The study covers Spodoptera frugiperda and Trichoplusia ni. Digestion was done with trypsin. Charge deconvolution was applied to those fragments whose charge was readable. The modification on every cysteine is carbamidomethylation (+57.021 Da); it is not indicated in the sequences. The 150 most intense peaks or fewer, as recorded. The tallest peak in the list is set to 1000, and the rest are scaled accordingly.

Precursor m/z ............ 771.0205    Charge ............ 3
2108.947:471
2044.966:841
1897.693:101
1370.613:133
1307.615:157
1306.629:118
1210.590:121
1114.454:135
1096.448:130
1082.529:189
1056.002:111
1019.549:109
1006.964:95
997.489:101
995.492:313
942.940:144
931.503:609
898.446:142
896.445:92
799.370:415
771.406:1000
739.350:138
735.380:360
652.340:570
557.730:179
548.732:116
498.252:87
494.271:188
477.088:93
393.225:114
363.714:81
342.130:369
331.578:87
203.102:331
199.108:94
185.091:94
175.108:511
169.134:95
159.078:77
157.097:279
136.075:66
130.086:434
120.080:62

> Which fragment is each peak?
ion	m/z
y3 +FAR	393.225
y4 +T	494.271
y6 +SA	652.340
y7 +M(ox)	799.370
y8 +V	898.446
y9 +P	995.492
y9²⁺	498.252
y10 +S	1082.529
y11 +Q	1210.590
y12 +C	1370.613
y18	2108.947
b2 +TT	203.102
y7-CH4SO	735.380
y9-CH4SO	931.503
y18-CH4SO	2044.966
b2-H2O	185.091
a2	175.108
SA internal	159.078
TP internal	199.108
PED internal	342.130
imm. F	120.080

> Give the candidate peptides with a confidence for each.
TTPEDIFHCQSPVM(ox)SATFAR 0.99

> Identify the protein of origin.
Cytoplasmic dynein 1 intermediate chain isoform X1 (LOC113501446, A0A7E5WDY2, Trichoplusia ni), residues 357 to 376.

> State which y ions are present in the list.
y3, y4, y6, y7, y8, y9, y10, y11, y12 and y18.